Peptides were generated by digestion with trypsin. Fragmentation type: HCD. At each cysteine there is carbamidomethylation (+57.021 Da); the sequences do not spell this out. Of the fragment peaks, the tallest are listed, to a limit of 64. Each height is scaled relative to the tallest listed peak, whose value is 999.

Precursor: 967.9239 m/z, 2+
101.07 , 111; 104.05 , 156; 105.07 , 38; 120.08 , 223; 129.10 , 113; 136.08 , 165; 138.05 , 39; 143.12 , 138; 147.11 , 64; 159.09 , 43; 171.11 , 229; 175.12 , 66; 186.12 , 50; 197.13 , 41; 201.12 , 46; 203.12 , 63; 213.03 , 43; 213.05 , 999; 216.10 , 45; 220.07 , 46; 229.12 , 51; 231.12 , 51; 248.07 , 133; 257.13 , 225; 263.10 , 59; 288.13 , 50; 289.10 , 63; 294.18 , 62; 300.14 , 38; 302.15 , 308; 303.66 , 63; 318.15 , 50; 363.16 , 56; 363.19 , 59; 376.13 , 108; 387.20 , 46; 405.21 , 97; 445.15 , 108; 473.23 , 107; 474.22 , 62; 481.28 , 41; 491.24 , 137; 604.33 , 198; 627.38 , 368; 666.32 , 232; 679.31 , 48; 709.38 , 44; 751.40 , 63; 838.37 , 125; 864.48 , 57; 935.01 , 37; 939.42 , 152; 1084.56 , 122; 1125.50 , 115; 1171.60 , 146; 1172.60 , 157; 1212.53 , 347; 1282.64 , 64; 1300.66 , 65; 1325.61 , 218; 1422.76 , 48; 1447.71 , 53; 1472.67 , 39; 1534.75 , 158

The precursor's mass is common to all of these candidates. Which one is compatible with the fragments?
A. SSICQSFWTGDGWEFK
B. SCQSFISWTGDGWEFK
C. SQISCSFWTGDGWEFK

SCQSFISWTGDGWEFK, listed as B. b and y ions with a match: 6 for A, 11 for B and 7 for C.

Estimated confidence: 0.99
Marked peaks: y10 = 1212.53, y5 = 666.32, immonium F = 120.08, y11 = 1325.61, y8 = 939.42, b2 = 248.07, y7 = 838.37, y9 = 1125.50, y1-H2O = 129.10, immonium Q = 101.07, b4-H2O = 445.15, b3 = 376.13, y3-H2O = 405.21, y1 = 147.11, y2 = 294.18, internal QSF = 363.16, internal ISW = 387.20, a2 = 220.07, immonium W = 159.09, y12 = 1472.67